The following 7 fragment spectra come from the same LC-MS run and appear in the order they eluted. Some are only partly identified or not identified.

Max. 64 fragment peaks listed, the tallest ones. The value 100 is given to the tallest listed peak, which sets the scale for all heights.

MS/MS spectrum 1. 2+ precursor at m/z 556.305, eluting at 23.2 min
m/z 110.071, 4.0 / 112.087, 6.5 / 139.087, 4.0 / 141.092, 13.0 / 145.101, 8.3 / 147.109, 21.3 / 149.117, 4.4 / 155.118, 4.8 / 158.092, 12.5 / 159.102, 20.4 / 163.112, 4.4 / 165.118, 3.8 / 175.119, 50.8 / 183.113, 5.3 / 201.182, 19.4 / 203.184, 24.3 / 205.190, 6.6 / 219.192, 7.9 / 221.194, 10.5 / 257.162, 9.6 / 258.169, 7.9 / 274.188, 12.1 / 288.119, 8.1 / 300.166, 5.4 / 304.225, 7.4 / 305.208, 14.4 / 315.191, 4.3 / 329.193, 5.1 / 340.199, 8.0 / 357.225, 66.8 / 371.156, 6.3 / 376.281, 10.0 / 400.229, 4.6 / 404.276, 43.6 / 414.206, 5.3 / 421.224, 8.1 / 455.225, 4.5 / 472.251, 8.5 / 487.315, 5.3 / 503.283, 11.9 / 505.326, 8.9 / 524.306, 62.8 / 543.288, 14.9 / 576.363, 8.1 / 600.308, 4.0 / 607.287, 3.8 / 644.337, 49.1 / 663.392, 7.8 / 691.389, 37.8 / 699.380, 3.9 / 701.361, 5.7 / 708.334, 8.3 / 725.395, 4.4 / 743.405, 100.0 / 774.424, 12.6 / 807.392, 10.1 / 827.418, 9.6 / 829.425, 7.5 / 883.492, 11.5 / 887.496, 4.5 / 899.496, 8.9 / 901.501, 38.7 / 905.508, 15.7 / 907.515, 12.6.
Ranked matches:
1. [iTRAQ8plex]-VTADM[Oxidation]VR 85%
Modifications: an iTRAQ 8-plex tag on the N-terminus and oxidation on M5 | Intensity explained: 49% | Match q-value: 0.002 | Order not fixed by the main ion series: none
Identified fragments: y3-CH4SO 357.23; prec-CH4SO(2+) 524.31; y1 175.12; y6-CH4SO 644.34; b1 404.28; b4 691.39; y5-CH4SO 543.29; b5-CH4SO 774.42; y1-NH3 158.09; y2 274.19; a1 376.28; y2-NH3 257.16; b2 505.33; y4-CH4SO 472.25; y6 708.33; int. TAD 288.12; y3 421.22; b3 576.36; a4 663.39; R-NH3 immonium 112.09; b2-H2O 487.32; y5 607.29

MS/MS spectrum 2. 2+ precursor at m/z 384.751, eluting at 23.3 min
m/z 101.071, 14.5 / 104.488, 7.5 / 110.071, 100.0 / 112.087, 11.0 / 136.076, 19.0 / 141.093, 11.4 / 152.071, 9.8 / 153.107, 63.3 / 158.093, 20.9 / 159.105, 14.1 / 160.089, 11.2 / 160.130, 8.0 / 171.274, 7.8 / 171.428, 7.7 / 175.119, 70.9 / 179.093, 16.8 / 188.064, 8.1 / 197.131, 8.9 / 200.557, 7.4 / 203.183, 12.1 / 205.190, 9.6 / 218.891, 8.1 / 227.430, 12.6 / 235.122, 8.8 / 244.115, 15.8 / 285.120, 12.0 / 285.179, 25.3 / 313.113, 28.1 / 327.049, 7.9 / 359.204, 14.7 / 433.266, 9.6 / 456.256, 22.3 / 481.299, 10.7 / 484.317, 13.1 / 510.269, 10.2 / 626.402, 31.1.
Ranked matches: no reliable match

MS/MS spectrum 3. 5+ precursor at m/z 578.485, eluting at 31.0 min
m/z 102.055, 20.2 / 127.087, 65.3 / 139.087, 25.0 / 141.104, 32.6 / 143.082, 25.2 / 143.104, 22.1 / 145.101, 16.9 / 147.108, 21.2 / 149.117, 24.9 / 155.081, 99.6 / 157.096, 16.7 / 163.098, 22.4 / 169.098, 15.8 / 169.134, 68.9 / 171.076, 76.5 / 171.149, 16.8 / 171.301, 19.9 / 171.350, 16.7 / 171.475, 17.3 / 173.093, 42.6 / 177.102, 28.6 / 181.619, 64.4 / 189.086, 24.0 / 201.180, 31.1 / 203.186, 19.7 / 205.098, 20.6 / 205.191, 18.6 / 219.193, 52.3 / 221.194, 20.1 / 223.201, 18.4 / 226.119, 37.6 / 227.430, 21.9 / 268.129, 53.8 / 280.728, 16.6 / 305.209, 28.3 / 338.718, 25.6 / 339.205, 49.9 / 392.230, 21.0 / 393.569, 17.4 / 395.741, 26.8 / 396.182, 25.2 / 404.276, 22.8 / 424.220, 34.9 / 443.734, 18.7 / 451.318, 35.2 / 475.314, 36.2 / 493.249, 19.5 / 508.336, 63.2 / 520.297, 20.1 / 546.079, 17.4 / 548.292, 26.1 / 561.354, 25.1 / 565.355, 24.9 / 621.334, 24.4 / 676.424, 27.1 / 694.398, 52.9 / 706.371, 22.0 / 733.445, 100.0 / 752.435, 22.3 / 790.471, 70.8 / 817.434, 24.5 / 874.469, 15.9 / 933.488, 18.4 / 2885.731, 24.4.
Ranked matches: none found

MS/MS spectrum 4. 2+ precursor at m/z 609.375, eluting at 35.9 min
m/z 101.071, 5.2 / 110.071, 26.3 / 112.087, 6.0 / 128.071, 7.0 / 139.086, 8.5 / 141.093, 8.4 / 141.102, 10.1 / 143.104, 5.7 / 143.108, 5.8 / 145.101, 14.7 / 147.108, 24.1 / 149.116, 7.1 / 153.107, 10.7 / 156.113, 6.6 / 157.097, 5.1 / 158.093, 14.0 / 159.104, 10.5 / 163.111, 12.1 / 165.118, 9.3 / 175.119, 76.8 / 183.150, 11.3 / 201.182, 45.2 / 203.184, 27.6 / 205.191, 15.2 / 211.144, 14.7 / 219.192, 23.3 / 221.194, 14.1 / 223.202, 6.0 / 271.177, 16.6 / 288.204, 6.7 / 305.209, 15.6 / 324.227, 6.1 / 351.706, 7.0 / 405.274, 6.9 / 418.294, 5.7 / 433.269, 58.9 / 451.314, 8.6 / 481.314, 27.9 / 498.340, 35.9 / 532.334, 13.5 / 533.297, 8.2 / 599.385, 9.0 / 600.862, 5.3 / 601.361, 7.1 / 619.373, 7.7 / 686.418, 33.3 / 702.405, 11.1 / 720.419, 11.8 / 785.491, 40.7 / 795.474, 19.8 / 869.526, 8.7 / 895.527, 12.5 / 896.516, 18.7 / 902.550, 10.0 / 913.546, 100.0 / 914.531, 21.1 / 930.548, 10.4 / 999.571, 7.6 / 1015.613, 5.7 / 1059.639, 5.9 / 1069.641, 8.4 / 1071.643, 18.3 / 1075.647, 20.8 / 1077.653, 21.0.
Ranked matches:
1. [iTRAQ8plex]-QVSTPLLR 50%
2. [iTRAQ8plex]-QVSPTLLR 15%
Two adjacent residues could be the other way round.
Identified fragments under the best match: b6-NH3 913.55; y1 175.12; b1 433.27; y7 785.49; y4 498.34; y6 686.42; y4-NH3 481.31; y2-NH3 271.18; int. PL 211.14; y1-NH3 158.09; b2 532.33; b4 720.42; int. PL-CO 183.15; b4-H2O 702.41; b6 930.55; y5 599.39; b3 619.37; b3-H2O 601.36; a1 405.27; y2 288.20; int. PLL 324.23; R-NH3 immonium 112.09; prec-NH3(2+) 600.86; Q immonium 101.07

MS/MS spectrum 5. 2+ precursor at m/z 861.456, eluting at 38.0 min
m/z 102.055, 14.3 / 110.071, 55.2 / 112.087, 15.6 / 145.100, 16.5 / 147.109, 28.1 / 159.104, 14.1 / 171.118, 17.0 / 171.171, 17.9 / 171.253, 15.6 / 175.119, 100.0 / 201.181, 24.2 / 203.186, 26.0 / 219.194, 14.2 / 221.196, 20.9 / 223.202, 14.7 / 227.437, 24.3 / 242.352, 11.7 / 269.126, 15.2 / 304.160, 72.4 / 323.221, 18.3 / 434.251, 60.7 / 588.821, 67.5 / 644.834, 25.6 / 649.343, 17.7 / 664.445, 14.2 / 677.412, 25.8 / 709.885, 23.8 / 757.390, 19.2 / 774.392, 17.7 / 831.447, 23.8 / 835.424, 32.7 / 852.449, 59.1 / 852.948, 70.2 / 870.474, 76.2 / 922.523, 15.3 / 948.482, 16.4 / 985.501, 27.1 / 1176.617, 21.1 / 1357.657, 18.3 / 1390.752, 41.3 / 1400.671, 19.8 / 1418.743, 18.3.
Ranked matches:
1. [iTRAQ8plex]-EFRDLPNIEER 90%
Modifications: an iTRAQ 8-plex tag on the N-terminus | Intensity explained: 61% | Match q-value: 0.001 | Order not fixed by the main ion series: F2-R3, P6-N7, I8-E9
Identified fragments: y1 175.12; y7 870.47; y2 304.16; prec-NH3(2+) 852.95; b7(2+) 588.82; b1 434.25; b4 852.45; a9 1390.75; b4-NH3 835.42; y8 985.50; y10(2+) 644.83; b9(2+) 709.89; b7 1176.62; y6 757.39; b9 1418.74; b10(2+) 774.39; R-NH3 immonium 112.09; E immonium 102.06

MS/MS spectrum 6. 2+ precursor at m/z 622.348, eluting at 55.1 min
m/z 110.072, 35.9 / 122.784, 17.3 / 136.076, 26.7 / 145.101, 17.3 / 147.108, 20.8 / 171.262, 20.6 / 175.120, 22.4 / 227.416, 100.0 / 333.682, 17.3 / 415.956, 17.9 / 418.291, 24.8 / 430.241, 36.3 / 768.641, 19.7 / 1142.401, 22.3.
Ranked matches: unidentified

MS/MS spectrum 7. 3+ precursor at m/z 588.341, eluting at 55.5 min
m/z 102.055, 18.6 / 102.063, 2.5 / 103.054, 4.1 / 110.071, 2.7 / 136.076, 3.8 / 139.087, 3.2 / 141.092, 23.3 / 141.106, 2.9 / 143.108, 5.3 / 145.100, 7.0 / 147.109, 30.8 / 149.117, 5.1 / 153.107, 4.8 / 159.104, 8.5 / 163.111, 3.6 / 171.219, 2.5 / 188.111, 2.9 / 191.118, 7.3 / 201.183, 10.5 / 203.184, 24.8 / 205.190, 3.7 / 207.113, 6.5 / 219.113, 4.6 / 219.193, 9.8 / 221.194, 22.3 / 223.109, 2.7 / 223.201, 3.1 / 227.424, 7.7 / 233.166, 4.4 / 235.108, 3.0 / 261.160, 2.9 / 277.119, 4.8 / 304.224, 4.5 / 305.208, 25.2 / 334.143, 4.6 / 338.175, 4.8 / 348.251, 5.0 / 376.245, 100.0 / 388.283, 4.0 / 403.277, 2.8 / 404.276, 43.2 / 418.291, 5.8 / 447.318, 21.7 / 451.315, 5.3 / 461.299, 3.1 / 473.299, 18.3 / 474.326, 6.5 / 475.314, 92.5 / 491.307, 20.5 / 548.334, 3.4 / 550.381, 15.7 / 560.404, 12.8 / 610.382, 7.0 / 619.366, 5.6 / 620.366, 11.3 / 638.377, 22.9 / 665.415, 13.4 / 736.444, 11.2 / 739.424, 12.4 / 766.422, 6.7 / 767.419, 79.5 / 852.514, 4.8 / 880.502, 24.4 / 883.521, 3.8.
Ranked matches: unassigned

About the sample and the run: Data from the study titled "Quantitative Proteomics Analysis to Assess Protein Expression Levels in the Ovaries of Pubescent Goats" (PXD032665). The sample originates from Capra hircus. The proteins were cleaved with trypsin. Acquisition was done on Q Exactive HF.